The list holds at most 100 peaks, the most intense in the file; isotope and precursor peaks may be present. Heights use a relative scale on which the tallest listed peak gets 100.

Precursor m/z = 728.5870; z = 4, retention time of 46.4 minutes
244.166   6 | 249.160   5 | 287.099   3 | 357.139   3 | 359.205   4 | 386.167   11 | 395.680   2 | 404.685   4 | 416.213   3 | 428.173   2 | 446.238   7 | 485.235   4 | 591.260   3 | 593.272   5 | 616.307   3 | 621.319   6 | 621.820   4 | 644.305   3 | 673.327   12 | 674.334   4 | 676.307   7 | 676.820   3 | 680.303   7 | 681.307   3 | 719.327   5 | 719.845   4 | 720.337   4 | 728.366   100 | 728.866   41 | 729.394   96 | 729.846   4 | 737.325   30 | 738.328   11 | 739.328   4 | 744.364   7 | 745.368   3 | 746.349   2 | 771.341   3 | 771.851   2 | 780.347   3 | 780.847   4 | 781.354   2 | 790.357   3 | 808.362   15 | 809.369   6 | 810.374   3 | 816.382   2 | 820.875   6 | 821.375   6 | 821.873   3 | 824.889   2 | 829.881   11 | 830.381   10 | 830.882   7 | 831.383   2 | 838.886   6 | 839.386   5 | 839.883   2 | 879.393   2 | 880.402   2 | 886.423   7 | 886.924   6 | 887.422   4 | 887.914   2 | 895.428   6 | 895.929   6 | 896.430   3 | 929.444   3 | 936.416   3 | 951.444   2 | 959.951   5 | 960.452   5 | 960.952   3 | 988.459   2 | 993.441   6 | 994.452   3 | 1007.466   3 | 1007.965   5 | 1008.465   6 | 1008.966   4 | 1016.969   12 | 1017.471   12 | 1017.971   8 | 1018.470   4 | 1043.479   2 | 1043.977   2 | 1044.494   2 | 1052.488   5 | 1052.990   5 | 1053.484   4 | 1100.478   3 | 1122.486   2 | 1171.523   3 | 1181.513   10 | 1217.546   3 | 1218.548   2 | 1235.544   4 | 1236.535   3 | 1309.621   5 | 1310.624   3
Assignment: ESSAAQAGSHATHPGTSVLEGGAAGSM(ox)SPSR
ID confidence: 99%
Could also be: -
Modifications: oxidation on M27
Formula: C116H187N39O47S
Calculated monoisotopic mass: 2910.3162 Da
Precursor error: +0.9 ppm
Cleavages seen: 12 of 30
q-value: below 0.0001
Species: Homo sapiens
Stretches of unproven order: E1-H13, P14-V18, P29-R31
Labelled peaks: 357.139 = b4-H2O, 359.205 = y3, 395.680 = y8-H2O^2, 404.685 = y8^2, 428.173 = b5-H2O, 446.238 = y4, 593.272 = y5, 616.307 = y6-CH4SO, 673.327 = y7-CH4SO, 674.334 = y7-CH4SO+i, 680.303 = y6, 681.307 = y6+i, 737.325 = y7, 738.328 = y7+i, 739.328 = y7+2i, 744.364 = y8-CH4SO, 745.368 = y8-CH4SO+i, 780.347 = b17-H2O^2, 780.847 = b17-H2O^2+i, 781.354 = b17-H2O^2+2i, 790.357 = y8-H2O, 808.362 = y8, 809.369 = y8+i, 810.374 = y8+2i, 829.881 = b18-H2O^2, 830.381 = b18-H2O^2+i, 830.882 = b18-H2O^2+2i, 831.383 = b18-H2O^2+3i, 838.886 = b18^2, 839.386 = b18^2+i, 839.883 = b18^2+2i, 879.393 = y9, 880.402 = y9+i, 886.423 = b19-H2O^2, 886.924 = b19-H2O^2+i, 887.422 = b19-H2O^2+2i, 895.428 = b19^2, 895.929 = b19^2+i, 896.430 = b19^2+2i, 929.444 = y11-CH4SO, 936.416 = y10, 951.444 = b20-NH3^2, 959.951 = b20^2, 960.452 = b20^2+i, 960.952 = b20^2+2i, 988.459 = b21^2, 993.441 = y11, 994.452 = y11+i, 1007.965 = b22-H2O^2, 1008.465 = b22-H2O^2+i, 1008.966 = b22-H2O^2+2i, 1016.969 = b22^2, 1017.471 = b22^2+i, 1017.971 = b22^2+2i, 1018.470 = b22^2+3i, 1043.479 = b23-H2O^2, 1043.977 = b23-H2O^2+i, 1052.488 = b23^2, 1052.990 = b23^2+i, 1053.484 = b23^2+2i, 1122.486 = y12, 1235.544 = b13

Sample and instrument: Derived from Homo sapiens. For digestion, trypsin was used. Note that the data were acquired on Q Exactive HF with HCD fragmentation.